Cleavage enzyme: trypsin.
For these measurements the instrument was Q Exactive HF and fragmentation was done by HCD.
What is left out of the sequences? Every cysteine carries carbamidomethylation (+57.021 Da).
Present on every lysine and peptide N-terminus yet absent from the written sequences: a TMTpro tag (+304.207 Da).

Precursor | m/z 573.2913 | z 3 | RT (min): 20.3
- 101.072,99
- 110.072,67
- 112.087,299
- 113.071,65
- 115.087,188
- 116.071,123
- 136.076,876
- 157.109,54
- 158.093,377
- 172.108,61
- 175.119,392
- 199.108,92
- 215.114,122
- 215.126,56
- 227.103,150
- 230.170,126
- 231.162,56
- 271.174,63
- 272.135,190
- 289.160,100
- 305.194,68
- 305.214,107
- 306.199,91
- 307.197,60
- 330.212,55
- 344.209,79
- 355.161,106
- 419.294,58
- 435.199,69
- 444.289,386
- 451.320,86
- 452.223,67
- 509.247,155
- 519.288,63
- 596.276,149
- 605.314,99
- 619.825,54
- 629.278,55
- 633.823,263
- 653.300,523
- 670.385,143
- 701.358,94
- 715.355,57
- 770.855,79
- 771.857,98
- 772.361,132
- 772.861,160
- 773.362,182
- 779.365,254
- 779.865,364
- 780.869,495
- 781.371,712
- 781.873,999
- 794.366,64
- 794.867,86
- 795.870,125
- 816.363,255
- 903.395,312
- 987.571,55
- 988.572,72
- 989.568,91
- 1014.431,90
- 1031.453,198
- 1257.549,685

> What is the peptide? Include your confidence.
RPEQSYGSGYGGR [99%]

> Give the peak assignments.
136.076 = Imm-Y | 1257.549 = y12 | 653.300 = y7 | 175.119 = y1 | 158.093 = y1-NH3 | 903.395 = y9 | 112.087 = Imm-R-NH3 | 633.823 = b9²⁺ | 816.363 = y8 | 1031.453 = y10 | 272.135 = y3-NH3 | 509.247 = y5 | 227.103 = int. PE | 596.276 = y6 | 670.385 = b3-NH3 | 215.114 = y2-NH3 | 305.214 = tag ion | 355.161 = int. PEQ | 289.160 = y3 | 605.314 = b8²⁺ | 101.072 = Imm-Q | 199.108 = int. PE-CO | 1014.431 = y10-NH3 | 344.209 = b3²⁺ | 435.199 = y4-NH3 | 452.223 = y4 | 271.174 = b2-NH3²⁺ | 715.355 = b10²⁺ | 231.162 = b1²⁺ | 629.278 = y12²⁺ | 157.109 = y1-H2O

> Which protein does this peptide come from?
Uncharacterized protein At5g39570 (At5g39570, Q9FKA5), residues 139 to 151.